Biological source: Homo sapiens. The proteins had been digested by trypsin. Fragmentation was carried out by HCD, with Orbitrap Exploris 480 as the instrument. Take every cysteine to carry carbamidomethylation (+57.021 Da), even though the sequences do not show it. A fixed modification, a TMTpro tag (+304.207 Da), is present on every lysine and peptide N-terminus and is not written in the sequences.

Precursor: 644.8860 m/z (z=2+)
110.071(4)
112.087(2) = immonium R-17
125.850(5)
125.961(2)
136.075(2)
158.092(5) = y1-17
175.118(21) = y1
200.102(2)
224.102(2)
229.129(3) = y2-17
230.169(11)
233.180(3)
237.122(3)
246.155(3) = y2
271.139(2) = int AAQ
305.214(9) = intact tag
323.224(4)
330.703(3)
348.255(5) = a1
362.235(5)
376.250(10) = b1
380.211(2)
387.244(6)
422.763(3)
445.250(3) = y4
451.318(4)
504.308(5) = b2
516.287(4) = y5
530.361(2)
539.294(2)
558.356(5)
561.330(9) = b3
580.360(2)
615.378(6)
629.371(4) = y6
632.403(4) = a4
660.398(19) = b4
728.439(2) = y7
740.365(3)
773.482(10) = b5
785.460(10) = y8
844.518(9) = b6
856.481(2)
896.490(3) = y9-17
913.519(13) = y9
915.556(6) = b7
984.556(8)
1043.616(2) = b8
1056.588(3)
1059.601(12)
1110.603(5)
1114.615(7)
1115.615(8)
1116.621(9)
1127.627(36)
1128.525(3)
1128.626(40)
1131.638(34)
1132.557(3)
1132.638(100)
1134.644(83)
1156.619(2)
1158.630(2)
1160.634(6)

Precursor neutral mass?
First m/z − 1.00728, then × 2: 1287.757 Da.

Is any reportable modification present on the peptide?
None.

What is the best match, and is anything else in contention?
AQGVLAAQAR - 0.99

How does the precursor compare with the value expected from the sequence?
The deviation from the calculated m/z of 644.8865 is -0.7 ppm.

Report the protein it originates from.
Laminin subunit beta-2 (LAMB2, P55268), residues 1721 to 1730.